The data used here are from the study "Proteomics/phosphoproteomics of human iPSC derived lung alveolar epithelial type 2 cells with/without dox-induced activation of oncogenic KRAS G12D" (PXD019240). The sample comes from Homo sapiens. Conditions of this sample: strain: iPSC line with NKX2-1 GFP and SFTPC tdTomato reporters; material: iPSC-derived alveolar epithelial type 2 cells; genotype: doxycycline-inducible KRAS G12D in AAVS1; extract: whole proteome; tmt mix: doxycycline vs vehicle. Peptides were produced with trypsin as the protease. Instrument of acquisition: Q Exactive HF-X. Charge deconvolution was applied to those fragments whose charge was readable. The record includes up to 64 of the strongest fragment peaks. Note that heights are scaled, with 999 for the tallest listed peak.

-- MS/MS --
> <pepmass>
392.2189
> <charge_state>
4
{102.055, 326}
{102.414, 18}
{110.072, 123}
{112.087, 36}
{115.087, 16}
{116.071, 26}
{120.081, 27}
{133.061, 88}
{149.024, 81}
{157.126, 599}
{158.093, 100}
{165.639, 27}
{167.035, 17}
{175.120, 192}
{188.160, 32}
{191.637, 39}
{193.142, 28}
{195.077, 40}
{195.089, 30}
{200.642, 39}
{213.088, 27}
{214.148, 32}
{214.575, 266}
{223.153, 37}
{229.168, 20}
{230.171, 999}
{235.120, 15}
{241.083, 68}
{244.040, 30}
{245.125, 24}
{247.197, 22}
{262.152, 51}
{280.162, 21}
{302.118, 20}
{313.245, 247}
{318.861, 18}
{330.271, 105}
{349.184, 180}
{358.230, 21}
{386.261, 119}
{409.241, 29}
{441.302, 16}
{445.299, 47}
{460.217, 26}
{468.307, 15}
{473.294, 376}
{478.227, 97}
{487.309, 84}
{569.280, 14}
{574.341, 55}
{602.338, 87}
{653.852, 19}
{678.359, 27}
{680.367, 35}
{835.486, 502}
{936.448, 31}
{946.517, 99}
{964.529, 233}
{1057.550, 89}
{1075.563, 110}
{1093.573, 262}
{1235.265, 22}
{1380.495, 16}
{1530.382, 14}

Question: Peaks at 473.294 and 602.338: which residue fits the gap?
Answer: Gap of 129.044 observed, consistent with residue mass 129.043 for glutamate (E).

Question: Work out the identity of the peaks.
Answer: 102.055 [imm. E], 112.087 [imm. R-NH3], 158.093 [y1-NH3], 175.120 [y1], 230.171 [cleaved tag], 245.125 [y2-NH3], 262.152 [y2], 349.184 [y3], 409.241 [y5-H2O 2+], 445.299 [a2], 460.217 [y4-H2O], 473.294 [b2], 478.227 [y4], 574.341 [a3], 602.338 [b3], 835.486 [y5], 946.517 [y6-H2O], 964.529 [y6], 1075.563 [y7-H2O], 1093.573 [y7]

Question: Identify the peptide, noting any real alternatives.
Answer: DK[TMT6plex]EEK[TMT6plex]ESSR (prob. 99%)

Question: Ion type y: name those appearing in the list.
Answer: y1, y2, y3, y4, y5, y6 and y7.

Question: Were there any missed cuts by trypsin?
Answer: It contains 2, located after K2 and K5.

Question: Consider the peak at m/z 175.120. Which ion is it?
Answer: Peak m/z 175.120 -> y1: the last residue (R), charge 1+.